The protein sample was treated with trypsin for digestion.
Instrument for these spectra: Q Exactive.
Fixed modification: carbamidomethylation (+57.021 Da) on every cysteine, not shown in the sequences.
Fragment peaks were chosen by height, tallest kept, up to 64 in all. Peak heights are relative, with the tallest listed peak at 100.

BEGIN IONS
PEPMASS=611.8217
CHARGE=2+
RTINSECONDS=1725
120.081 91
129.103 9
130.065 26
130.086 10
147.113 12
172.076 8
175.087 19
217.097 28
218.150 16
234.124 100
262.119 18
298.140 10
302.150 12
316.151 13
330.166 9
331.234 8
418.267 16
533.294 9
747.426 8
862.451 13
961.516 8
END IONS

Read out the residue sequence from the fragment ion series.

Precursor: m/z 611.8217; charge: 2+; neutral mass: 1221.629 Da.

For the y series, read from the C-terminus and start from water plus a proton (19.018):
y1 147.113: +128.095 = K
y2 218.150: +71.037 = A
y3 331.234: +113.084 = L/I
y4 418.267: +87.033 = S
y5 533.294: +115.027 = D
y7 747.426: +214.132 = a gap that fits L/I + T (order open)
y8 862.451: +115.025 = D
y9 961.516: +99.065 = V
Step from the final y ion to the whole peptide (MH+): 261.12 = a gap that fits F + N (order open)

That gives <261.12>VD<214.132>DSLAK; these steps do not settle the rest. Each L may be isoleucine.

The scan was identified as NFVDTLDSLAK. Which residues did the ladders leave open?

261.12 = NF (calculated 261.111)
214.132 = TL (calculated 214.132)
Whole peptide: calculated 1221.624 Da, measured 1221.629.

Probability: 0.99
Marked peaks:
120.081,imm(F)
129.103,y1-H2O+
130.086,y1-NH3+
147.113,y1+
218.150,y2+
234.124,a2+
262.119,b2+
298.140,int. VDT-H2O
316.151,int. VDT
330.166,int. DTL
331.234,y3+
418.267,y4+
533.294,y5+
747.426,y7+
862.451,y8+
961.516,y9+